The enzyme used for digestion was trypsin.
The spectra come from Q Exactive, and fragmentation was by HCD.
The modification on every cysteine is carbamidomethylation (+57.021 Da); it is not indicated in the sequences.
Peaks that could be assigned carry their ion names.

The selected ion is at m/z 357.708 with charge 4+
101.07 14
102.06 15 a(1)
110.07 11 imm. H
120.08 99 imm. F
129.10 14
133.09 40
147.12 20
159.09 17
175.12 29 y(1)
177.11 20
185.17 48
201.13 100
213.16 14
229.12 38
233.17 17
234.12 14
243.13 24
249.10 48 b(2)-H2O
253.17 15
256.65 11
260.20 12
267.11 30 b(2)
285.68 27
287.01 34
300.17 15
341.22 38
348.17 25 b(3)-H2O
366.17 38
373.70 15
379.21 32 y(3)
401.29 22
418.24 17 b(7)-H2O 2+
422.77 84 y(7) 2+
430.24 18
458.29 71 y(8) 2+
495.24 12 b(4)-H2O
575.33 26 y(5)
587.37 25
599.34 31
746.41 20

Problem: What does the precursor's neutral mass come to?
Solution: Result 1426.803 Da; calc: (m/z − 1.00728) × 4.

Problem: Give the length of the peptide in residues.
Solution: Residues: 12.

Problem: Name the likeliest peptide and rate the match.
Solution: EHVFALRPVGFR
Confidence: 99%

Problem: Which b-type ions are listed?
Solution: b2.

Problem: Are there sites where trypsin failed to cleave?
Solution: None.

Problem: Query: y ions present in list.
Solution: y1, y3, y5, y7 and y8.